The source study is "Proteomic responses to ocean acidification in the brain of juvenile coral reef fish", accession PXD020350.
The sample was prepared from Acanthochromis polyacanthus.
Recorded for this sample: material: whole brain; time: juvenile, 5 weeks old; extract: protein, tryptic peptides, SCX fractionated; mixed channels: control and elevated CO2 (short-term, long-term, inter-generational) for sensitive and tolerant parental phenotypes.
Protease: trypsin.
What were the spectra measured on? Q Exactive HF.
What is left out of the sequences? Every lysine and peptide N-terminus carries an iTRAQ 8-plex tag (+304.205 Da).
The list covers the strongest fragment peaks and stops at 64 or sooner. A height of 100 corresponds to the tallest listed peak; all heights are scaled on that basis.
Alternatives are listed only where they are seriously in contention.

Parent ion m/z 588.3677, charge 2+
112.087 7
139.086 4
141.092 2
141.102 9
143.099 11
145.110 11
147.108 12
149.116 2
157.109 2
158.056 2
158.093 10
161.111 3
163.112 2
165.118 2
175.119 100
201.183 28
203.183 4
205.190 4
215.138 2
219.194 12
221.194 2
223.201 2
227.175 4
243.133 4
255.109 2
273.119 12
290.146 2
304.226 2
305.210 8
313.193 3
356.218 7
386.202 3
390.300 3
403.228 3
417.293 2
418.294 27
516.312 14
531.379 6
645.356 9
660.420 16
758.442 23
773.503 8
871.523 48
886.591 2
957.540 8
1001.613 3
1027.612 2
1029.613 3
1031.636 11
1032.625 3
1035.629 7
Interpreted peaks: 175.119 y1 +R, 290.146 y2 +D, 403.228 y3 +L, 516.312 y4 +L, 645.356 y5 +E, 758.442 y6 +L, 418.294 b1 +L, 531.379 b2 +L, 660.420 b3 +E, 773.503 b4 +L, 886.591 b5 +L, 1001.613 b6 +D, 157.109 y1-H2O, 158.093 y1-NH3, 273.119 y2-NH3, 386.202 y3-NH3, 390.300 a1, 215.138 int LE-CO, 227.175 int LL, 243.133 int LE, 356.218 int LEL, 112.087 imm(R-NH3), 305.210 intact tag
Candidate sequences:
* LLELLDR | fairly confident, 90%
* LIELIDR | doubtful, 5%
Mods: only the fixed ones | Calculated monoisotopic mass: 1174.7228 Da | Explained intensity: 57% | Observed mass: 1174.721 Da